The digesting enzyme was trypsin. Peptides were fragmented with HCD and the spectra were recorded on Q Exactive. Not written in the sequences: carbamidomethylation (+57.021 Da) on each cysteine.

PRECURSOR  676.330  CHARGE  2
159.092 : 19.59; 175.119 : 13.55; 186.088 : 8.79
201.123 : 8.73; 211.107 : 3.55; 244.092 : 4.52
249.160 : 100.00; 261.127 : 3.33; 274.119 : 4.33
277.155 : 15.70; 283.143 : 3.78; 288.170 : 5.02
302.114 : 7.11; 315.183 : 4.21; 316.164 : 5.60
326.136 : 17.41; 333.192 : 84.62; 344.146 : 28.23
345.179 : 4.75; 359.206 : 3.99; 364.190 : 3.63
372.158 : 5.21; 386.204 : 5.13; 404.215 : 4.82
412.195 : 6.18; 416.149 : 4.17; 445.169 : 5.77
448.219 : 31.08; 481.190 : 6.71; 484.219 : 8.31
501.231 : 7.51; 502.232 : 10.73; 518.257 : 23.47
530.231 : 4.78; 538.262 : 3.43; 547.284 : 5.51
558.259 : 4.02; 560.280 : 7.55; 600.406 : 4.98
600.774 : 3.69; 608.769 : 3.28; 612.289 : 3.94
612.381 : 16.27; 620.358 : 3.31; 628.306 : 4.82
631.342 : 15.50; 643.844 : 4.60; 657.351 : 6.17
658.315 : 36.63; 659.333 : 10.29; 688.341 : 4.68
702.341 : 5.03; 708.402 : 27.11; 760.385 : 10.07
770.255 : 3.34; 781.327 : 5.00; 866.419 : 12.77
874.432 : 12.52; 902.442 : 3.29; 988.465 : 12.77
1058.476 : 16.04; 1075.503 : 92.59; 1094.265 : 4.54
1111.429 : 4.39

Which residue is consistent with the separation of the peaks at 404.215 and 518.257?
The step is 114.042; asparagine (N) has residue mass 114.043 and matches it.

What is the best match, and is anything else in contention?
YISNNEINQEK, probability 0.99

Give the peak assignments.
{"249.160": "a2", "277.155": "b2", "364.190": "b3", "386.204": "y3-H2O", "404.215": "y3", "445.169": "internal SNNE", "501.231": "y4-NH3", "518.257": "y4", "631.342": "y5", "760.385": "y6", "874.432": "y7", "988.465": "y8", "1075.503": "y9"}

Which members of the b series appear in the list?
b2 and b3.

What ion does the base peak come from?
mz=249.160; ion=a2; description=the first 2 residues (YI), charge 1+, minus CO

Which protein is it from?
Protein TIC 214 (TIC214, Q3C1P6, Nicotiana sylvestris), residues 1185 to 1195 (not unique: other genes encoding it, 1).